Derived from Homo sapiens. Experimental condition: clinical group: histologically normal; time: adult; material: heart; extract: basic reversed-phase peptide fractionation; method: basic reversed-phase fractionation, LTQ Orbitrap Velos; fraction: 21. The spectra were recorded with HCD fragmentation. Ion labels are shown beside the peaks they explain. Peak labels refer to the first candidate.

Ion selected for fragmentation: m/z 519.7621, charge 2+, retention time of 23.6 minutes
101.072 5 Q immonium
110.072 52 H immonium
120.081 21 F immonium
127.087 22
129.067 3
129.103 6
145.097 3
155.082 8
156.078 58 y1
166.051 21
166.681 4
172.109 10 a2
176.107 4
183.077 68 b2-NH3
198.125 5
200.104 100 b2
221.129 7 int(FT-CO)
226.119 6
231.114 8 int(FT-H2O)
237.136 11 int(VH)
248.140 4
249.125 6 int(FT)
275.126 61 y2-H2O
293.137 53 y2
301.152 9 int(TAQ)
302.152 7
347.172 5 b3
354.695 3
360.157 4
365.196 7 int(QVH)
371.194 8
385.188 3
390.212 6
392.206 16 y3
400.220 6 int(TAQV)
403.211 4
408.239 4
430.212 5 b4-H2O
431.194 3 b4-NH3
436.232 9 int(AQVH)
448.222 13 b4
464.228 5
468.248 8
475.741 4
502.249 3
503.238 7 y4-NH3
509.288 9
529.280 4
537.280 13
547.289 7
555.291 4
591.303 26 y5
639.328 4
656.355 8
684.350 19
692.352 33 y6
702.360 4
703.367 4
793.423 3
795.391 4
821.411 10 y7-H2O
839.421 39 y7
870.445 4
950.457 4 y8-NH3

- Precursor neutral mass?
  (m/z − 1.00728) × 2 = 1037.510 Da.

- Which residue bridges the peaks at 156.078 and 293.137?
  The peaks are 137.059 apart, matching histidine (H) with residue mass 137.059.

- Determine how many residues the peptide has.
  It has 9 residues.

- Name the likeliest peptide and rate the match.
  AQFTAQVHH
Confidence: 99%
Next best: none